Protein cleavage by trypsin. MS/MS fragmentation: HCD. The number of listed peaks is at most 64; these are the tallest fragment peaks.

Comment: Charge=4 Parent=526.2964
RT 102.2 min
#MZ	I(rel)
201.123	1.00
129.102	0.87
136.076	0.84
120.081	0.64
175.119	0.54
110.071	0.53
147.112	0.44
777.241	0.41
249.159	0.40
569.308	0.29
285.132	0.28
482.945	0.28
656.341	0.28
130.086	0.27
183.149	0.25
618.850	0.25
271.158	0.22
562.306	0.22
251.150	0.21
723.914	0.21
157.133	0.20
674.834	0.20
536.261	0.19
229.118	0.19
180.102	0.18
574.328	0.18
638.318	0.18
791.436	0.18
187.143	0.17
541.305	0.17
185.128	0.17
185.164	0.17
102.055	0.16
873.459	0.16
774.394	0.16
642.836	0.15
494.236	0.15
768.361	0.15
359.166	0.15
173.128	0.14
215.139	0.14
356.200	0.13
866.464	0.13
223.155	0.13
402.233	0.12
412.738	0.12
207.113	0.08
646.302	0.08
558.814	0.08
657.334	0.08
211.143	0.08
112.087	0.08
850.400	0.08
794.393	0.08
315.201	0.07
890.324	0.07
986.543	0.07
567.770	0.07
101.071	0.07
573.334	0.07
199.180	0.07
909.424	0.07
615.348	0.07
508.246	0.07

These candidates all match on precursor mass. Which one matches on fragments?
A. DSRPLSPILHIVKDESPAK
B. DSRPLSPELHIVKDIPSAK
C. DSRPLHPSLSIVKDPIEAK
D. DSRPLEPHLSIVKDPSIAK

A, namely DSRPLSPILHIVKDESPAK. b and y ion matches: 17 for A, 7 for B, 3 for C and 4 for D.

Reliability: 99%
Fragment annotation: 201.12 [y2-17]; 129.10 [y1-18]; 110.07 [immonium H]; 147.11 [y1]; 569.31 [b5]; 482.95 [y13^3]; 656.34 [b6]; 130.09 [y1-17]; 618.85 [y11^2]; 562.31 [y10^2]; 723.91 [y13^2]; 638.32 [b6-18]; 541.31 [a5]; 102.06 [immonium E]; 873.46 [y8]; 774.39 [y7]; 359.17 [b3]; 866.46 [b8]; 402.23 [y4]; 646.30 [y6]; 558.81 [b10^2]; 112.09 [immonium R-17]; 315.20 [y3]; 986.54 [y9]; 615.35 [b11^2]